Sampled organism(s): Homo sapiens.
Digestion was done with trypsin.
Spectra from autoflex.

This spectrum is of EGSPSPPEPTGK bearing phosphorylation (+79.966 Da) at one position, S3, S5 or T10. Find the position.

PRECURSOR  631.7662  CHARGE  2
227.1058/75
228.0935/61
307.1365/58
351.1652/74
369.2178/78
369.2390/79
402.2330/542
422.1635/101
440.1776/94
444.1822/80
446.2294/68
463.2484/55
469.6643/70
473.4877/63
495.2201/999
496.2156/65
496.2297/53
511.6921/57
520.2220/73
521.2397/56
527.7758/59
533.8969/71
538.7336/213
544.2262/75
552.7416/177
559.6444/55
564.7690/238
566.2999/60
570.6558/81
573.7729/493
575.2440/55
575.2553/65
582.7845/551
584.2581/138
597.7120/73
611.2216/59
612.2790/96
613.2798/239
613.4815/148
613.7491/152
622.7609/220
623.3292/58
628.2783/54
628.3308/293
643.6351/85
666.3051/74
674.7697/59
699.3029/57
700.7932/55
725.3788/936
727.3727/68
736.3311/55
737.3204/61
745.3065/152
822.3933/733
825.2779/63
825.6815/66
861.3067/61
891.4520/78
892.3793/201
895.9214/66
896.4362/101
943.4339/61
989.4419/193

Localized to S5: EGSPS[+79.9663]PPEPTGK. The ions y9²⁺ at 495.2201, y8 at 892.3793 and y9 at 989.4419 fit S5 and not S3. The signal assigned to y4 at 402.2330, y6 at 628.3308 and y7 at 725.3788 is compatible with S5 and not with T10.

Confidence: 0.99
Assigned peaks: {"402.2330": "y4", "440.1776": "b5-H3PO4", "446.2294": "y9-H3PO4²⁺", "495.2201": "y9²⁺", "538.7336": "y10²⁺", "582.7845": "prec-H3PO4²⁺", "622.7609": "prec-H2O²⁺", "628.3308": "y6", "725.3788": "y7", "861.3067": "b8", "891.4520": "y9-H3PO4", "892.3793": "y8", "989.4419": "y9"}